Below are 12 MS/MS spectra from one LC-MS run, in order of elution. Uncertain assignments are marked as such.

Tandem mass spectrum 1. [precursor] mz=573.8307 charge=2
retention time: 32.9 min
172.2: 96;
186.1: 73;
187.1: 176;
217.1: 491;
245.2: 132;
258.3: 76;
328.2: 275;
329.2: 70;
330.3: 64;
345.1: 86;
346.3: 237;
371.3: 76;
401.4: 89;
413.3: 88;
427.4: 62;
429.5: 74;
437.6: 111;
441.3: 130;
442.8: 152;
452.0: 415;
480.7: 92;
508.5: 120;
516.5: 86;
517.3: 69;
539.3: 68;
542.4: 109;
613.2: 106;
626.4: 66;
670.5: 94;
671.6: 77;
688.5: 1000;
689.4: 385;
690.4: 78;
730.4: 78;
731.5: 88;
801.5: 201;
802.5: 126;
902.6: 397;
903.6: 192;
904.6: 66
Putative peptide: MITIDGKQIK 98%
Monoisotopic mass: 1145.6478 Da
Precursor error: -0.9 ppm
Protein: RAB2A, member RAS oncogene family (RAB2A, A0A0B8RSC2)
Protein's organism: Sus scrofa
Ion assignments: y4 516.5 | y6 688.5 | y6++ 345.1 | y7 801.5 | y7++ 401.4 | y8 902.6 | y8++ 452.0 | y9++ 508.5 | b2 245.2 | b3 346.3 | y3-NH3 371.3 | y6-H2O 670.5 | y8-H2O++ 442.8 | b3-H2O 328.2 | b4-H2O 441.3 | a2 217.1 | a7 731.5 | y6 13C 689.4 | y7 13C 802.5 | y8 13C 903.6

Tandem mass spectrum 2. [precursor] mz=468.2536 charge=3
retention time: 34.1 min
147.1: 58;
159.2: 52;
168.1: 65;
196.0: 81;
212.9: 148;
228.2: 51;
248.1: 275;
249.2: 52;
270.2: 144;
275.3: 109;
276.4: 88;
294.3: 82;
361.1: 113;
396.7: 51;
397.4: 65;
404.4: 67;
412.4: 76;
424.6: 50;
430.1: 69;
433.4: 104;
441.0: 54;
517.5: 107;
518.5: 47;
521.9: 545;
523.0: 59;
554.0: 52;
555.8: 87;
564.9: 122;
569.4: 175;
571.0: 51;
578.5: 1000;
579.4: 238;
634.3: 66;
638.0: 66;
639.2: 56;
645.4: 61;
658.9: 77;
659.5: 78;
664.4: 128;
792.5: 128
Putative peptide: SC(+57.02)LLHQFIEKK 99%
Monoisotopic mass: 1401.7439 Da
Precursor error: -3.5 ppm
Ion assignments: y1 147.1 | y2 275.3 | y3 404.4 | y4 517.5 | y5 664.4 | y6 792.5 | y8++ 521.9 | y9++ 578.5 | b2 248.1 | b3 361.1 | b9++ 564.9 | b9-H2O++ 555.8 | y4 13C 518.5

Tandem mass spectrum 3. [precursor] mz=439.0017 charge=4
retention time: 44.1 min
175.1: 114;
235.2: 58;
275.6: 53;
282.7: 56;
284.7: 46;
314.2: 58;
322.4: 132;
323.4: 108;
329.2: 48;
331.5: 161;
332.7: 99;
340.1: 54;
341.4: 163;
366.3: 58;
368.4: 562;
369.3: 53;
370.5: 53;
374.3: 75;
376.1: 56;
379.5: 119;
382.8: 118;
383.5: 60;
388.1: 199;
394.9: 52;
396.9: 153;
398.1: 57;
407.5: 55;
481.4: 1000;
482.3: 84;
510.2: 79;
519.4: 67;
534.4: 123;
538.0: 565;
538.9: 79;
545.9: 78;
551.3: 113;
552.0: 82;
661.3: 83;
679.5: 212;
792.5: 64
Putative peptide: TPHQSQLLIAGYLRR 99%
Monoisotopic mass: 1751.9795 Da
Precursor error: -1.0 ppm
Ion assignments: y1 175.1 | y6++ 368.4 | y8++ 481.4 | y9++ 538.0 | b5 551.3 | b6 679.5 | b7 792.5 | b7++ 396.9 | y2-NH3 314.2 | b5-NH3 534.4 | b6-H2O 661.3 | b7-H2O++ 388.1 | y2 or b6-H2O++ 331.5

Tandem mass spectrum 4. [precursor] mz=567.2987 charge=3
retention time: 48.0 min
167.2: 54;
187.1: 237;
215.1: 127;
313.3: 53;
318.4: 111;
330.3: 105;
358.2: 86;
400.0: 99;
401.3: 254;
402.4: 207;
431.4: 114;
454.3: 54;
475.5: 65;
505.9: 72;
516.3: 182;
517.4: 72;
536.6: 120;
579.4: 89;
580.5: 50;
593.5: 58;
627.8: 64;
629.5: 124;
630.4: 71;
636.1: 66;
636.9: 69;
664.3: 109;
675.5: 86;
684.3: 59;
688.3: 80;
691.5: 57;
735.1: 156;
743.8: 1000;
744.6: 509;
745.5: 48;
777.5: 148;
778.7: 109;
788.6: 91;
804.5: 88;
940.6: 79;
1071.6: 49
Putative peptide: VDSQEENGIPTKRAR 35%; or something else 65%
Ion assignments: y11++ 636.1 | y13++ 743.8 | b2 215.1 | b6 688.3 | a2 187.1

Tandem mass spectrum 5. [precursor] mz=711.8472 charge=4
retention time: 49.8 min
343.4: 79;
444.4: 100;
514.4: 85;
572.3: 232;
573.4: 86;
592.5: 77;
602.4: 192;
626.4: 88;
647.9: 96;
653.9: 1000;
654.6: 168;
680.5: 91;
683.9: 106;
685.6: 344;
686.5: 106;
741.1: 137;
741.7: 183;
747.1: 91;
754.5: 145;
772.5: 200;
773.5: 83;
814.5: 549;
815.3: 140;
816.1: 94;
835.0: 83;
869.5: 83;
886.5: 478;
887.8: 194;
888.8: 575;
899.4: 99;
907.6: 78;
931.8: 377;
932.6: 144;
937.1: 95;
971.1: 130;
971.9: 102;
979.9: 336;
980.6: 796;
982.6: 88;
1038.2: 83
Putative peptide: KDVTGALSNPSFFNYGVESHEAYRR 99%
Monoisotopic mass: 2843.3627 Da
Precursor error: -1.1 ppm
Ion assignments: y10++ 602.4 | y11++ 683.9 | y12++ 741.1 | y13++ 814.5 | y14+++ 592.5 | y15++ 931.8 | y16++ 979.9 | y16+++ 653.9 | y22+++ 835.0 | b4 444.4 | b6 572.3 | b7 685.6 | b8 772.5 | b9 886.5 | b17++ 899.4 | b8-H2O 754.5 | b9-NH3 869.5 | b6 13C 573.4 | b7 13C 686.5 | b8 13C 773.5

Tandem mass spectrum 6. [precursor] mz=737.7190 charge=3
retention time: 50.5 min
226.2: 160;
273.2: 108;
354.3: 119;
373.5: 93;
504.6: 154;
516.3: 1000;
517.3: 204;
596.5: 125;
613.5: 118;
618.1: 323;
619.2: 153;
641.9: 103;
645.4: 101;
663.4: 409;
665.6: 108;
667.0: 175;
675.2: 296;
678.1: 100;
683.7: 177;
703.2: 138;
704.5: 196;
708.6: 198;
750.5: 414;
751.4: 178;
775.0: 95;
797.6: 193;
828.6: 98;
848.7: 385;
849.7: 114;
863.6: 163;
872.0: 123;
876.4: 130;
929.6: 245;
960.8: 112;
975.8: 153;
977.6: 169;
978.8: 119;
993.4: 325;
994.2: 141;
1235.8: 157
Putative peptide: IIDKNGIHDLDNISFPKQGS 90%
Monoisotopic mass: 2210.1331 Da
Precursor error: +0.9 ppm
Protein: Proteasome subunit beta (PSMB2, A0A0B8RVK4)
Protein's organism: Sus scrofa
Ion assignments: y5 516.3 | y6 663.4 | y7 750.5 | y9 977.6 | y18++ 993.4 | b11++ 618.1 | b12++ 675.2 | b14++ 775.0 | b15++ 848.7 | y3-H2O 273.2 | y6-H2O 645.4 | a6 613.5 | y8 or a8 863.6 | y5 13C 517.3 | y7 13C 751.4 | y9 13C 978.8

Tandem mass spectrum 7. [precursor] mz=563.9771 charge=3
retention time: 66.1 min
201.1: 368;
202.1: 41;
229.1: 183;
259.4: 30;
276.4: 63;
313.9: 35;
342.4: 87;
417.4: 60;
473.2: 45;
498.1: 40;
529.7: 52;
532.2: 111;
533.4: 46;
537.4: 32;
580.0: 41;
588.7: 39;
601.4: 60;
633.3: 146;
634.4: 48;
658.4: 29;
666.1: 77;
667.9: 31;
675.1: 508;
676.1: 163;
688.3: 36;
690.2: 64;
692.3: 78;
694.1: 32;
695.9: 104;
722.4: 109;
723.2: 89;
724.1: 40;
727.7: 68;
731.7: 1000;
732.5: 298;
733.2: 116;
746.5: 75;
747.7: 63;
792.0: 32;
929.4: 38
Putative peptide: DLLFKAQQLTDLER 99%
Monoisotopic mass: 1688.9097 Da
Precursor error: -0.2 ppm
Protein: Leucine zipper protein 2 (LUZP2, A0A8D0WZU1)
Protein's organism: Sus scrofa
Ion assignments: y3 417.4 | y4 532.2 | y5 633.3 | y6 746.5 | y9++ 537.4 | y10++ 601.4 | y11++ 675.1 | y12++ 731.7 | b2 229.1 | b3 342.4 | b6 688.3 | b10++ 580.0 | b12++ 694.1 | y12-H2O++ 722.4 | a2 201.1 | y4 13C 533.4 | y5 13C 634.4

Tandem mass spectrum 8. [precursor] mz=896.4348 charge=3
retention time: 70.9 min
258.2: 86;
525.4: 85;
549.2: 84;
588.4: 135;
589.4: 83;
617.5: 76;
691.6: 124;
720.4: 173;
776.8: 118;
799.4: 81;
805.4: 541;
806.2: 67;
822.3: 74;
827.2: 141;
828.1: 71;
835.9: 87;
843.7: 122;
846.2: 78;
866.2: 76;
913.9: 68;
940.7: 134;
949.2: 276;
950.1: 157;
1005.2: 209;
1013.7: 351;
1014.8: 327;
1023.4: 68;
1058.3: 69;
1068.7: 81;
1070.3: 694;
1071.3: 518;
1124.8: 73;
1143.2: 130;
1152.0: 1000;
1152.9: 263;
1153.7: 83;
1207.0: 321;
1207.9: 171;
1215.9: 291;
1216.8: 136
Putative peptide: AWQYLEDETLGFGKSVC(+57.02)DSLGRR 99%
Monoisotopic mass: 2686.2809 Da
Precursor error: +0.6 ppm
Ion assignments: y5 588.4 | y9++ 525.4 | y12++ 691.6 | y14++ 776.8 | y15++ 827.2 | y17++ 949.2 | y18++ 1013.7 | y19++ 1070.3 | y20++ 1152.0 | y21++ 1215.9 | b2 258.2 | b4 549.2

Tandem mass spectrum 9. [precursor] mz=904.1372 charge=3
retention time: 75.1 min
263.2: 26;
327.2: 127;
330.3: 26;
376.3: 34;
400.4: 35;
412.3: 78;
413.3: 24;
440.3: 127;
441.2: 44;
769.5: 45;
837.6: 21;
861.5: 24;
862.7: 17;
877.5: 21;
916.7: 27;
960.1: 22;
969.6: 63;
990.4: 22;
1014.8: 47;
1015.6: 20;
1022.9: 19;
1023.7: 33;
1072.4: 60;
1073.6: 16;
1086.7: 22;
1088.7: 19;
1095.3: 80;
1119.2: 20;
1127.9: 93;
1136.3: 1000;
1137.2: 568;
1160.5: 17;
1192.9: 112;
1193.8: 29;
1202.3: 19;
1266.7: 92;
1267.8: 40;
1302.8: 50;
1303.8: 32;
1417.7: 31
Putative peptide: (+42.01)-M(+15.99)HIPESLQDLADSEAVQFLKRPK 90%
Monoisotopic mass: 2709.3796 Da
Precursor error: +3.7 ppm
Ion assignments: y3 400.4 | y7 916.7 | y9 1086.7 | y11 1302.8 | y12 1417.7 | y20++ 1136.3 | y21++ 1192.9 | b2 327.2 | b3 440.3 | y20-NH3++ 1127.9 | a3 412.3 | b3 13C 441.2 | y11 13C 1303.8

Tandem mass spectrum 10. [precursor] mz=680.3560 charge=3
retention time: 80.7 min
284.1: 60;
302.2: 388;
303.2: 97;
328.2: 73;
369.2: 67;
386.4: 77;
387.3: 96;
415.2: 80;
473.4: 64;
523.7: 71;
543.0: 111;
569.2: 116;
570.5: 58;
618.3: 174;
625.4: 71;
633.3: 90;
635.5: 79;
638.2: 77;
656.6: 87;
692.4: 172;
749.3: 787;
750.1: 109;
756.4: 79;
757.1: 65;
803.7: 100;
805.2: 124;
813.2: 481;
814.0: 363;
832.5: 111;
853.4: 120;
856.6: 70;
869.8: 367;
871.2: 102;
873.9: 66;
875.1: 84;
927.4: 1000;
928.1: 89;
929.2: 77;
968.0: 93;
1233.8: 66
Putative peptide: DADIQNFVSFISKDAIQK 90%
Monoisotopic mass: 2038.0371 Da
Precursor error: +4.4 ppm
Ion assignments: y11++ 618.3 | y13++ 749.3 | y14++ 813.2 | y15++ 869.8 | y16++ 927.4 | b3 302.2 | b4 415.2 | b3-H2O 284.1 | a4 387.3 | b10++ or y10++ 569.2

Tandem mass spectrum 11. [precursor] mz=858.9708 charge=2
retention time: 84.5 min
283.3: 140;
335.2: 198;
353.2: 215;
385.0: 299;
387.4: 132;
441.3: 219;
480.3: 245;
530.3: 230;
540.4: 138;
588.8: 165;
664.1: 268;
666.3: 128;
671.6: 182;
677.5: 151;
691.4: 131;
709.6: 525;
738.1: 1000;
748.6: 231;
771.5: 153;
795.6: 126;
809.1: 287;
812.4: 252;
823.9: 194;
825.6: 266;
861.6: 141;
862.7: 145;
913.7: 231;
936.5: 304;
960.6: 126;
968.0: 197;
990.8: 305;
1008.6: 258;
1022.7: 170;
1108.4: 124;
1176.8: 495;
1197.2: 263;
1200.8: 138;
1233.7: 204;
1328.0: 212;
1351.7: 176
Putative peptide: LEGPSGPAFLAFAQALK 99%
Monoisotopic mass: 1715.9247 Da
Precursor error: +1.4 ppm
Ion assignments: y5 530.3 | y6 677.5 | y7 748.6 | y8 861.6 | y9 1008.6 | y10++ 540.4 | y11 1176.8 | y11++ 588.8 | y12 1233.7 | y15++ 738.1 | y4-H2O 441.3 | b8-H2O 691.4 | b11-H2O 1022.7 | y14++ or b8 709.6

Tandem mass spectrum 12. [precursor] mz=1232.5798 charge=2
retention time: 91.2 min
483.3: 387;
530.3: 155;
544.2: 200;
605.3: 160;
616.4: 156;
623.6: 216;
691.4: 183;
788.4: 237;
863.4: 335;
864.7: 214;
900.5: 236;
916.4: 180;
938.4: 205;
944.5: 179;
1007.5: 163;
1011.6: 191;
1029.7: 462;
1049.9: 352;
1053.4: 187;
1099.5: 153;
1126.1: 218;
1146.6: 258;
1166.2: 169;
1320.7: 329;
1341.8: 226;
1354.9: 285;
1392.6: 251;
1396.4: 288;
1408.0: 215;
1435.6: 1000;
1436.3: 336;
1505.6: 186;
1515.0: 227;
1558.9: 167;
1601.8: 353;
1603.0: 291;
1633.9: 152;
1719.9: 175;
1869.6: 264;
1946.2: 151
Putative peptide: LKTIWEEEPIDC(+57.02)SPPWYFGP 90%
Monoisotopic mass: 2463.1457 Da
Precursor error: -0.3 ppm
Ion assignments: y4 483.3 | y7 863.4 | y12 1435.6 | b7 900.5 | b8 1029.7 | b11 1354.9 | b12 1515.0 | b13 1601.8 | b18++ 1146.6 | b8-H2O 1011.6 | b13 13C 1603.0

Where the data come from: Taxon: Sus scrofa domesticus. Protein digestion was performed with trypsin. Fragmentation was carried out by CID, with LTQ Orbitrap Velos as the instrument. Low-resolution MS/MS; allow 0.5 m/z on fragment masses.